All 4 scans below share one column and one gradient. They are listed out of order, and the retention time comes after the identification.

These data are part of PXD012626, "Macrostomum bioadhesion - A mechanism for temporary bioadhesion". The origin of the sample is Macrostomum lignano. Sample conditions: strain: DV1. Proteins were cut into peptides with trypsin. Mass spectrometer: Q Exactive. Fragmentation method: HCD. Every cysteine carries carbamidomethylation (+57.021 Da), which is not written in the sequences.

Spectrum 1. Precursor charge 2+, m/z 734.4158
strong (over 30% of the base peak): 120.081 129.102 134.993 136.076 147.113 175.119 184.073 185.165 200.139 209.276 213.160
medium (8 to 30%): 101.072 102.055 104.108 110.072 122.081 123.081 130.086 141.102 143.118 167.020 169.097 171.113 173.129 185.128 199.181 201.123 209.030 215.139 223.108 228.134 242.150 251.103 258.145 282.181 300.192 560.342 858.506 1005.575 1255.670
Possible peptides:
1. VISYFAQVTALQK	99%
Marked peaks:
147.11 → y1
560.34 → y5
858.51 → y8
1005.58 → y9
1255.67 → y11
213.16 → b2
300.19 → b3
129.10 → y1-H2O
130.09 → y1-NH3
258.15 → y2-NH3
282.18 → b3-H2O
185.17 → a2
101.07 → imm. Q
120.08 → imm. F
136.08 → imm. Y
Elution time: 59.9 minutes

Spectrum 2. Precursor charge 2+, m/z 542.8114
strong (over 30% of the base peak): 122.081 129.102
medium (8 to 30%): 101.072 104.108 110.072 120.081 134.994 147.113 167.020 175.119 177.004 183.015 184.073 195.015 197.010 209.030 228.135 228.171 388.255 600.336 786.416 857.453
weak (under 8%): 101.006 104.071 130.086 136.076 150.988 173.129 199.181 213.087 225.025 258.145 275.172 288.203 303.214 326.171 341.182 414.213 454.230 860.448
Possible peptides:
1. VKAWPDIQK	99%
Marked peaks:
147.11 → y1
275.17 → y2
388.26 → y3
600.34 → y5
786.42 → y6
857.45 → y7
228.17 → b2
129.10 → y1-H2O
130.09 → y1-NH3
258.15 → y2-NH3
101.07 → imm. Q
Elution time: 29.8 minutes

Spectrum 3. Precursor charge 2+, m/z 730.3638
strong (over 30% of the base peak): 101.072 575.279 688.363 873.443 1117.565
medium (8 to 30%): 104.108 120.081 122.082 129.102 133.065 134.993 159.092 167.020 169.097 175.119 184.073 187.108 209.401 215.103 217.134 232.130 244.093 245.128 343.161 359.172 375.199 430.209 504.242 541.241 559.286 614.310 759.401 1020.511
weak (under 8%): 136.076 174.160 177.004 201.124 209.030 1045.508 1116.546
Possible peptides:
1. VDQPFNALAEAER	99%
Marked peaks:
175.12 → y1
375.20 → y3
504.24 → y4
575.28 → y5
688.36 → y6
759.40 → y7
873.44 → y8
1020.51 → y9
1117.57 → y10
559.29 → y10 2+
215.10 → b2
343.16 → b3
614.31 → y11-H2O 2+
187.11 → a2
217.13 → PF-CO internal
244.09 → DQ internal
245.13 → PF internal
359.17 → PFN internal
430.21 → PFNA internal
101.07 → imm. Q
120.08 → imm. F
Elution time: 42.5 minutes

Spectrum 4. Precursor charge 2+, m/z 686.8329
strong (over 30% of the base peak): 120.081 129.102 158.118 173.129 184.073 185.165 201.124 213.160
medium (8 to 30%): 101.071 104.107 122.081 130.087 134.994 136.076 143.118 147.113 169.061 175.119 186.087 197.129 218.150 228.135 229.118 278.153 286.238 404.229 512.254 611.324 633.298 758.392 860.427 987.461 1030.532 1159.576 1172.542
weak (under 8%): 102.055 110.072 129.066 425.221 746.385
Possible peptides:
1. SLGQNDFVSFMK	99%
Marked peaks:
147.11 → y1
278.15 → y2
425.22 → y3
512.25 → y4
611.32 → y5
758.39 → y6
987.46 → y8
1172.54 → y10
201.12 → b2
129.10 → y1-H2O
130.09 → y1-NH3
173.13 → a2
101.07 → imm. Q
120.08 → imm. F
Probably mixed in: IVEGLNLNDWAK/2 at m/z 686.37, with b2 213.16, y2 218.15, y3 404.23, y5 633.30, y6 746.39, y7 860.43, y9 1030.53, y10 1159.58
Elution time: 61.6 minutes